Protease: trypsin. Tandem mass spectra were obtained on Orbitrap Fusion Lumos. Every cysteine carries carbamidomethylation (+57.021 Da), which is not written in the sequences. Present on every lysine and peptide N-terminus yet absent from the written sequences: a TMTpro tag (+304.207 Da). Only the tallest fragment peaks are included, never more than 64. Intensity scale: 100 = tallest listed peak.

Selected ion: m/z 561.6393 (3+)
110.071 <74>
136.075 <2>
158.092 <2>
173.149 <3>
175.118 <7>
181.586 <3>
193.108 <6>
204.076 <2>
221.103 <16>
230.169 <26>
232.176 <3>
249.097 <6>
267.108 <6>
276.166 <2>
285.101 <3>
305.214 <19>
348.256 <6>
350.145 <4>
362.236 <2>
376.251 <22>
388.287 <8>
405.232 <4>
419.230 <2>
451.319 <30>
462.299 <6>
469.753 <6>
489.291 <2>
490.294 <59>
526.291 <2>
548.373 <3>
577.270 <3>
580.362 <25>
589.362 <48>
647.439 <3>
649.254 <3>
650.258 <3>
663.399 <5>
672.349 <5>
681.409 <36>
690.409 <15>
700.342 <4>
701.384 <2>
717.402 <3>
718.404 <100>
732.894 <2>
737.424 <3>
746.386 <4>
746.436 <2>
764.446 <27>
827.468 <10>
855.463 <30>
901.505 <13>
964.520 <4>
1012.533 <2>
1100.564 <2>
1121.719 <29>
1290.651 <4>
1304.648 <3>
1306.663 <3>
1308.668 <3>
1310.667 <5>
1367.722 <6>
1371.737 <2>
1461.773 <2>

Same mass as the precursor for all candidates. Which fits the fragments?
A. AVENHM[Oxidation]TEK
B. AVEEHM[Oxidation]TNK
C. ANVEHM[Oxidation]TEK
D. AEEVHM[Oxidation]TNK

C, sequence ANVEHM[Oxidation]TEK. Matched b and y ions per candidate: 6 for A, 2 for B, 8 for C and 2 for D.

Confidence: 0.99
Labelled peaks:
b4+	718.404
imm(H)	110.071
b2+	490.294
b3+	589.362
y3+	681.409
b5+	855.463
y1+	451.319
y4-CH4SO+	764.446
y2+	580.362
b1+	376.251
tag ion	305.214
a4+	690.409
y5-CH4SO+	901.505
a5+	827.468
internal-EH-H2O	249.097
internal-EH	267.108
a2+	462.299
a1+	348.256
y3-H2O+	663.399
internal-HM[Oxidation]	285.101
b4-NH3+	701.384
b5-H2O++	419.230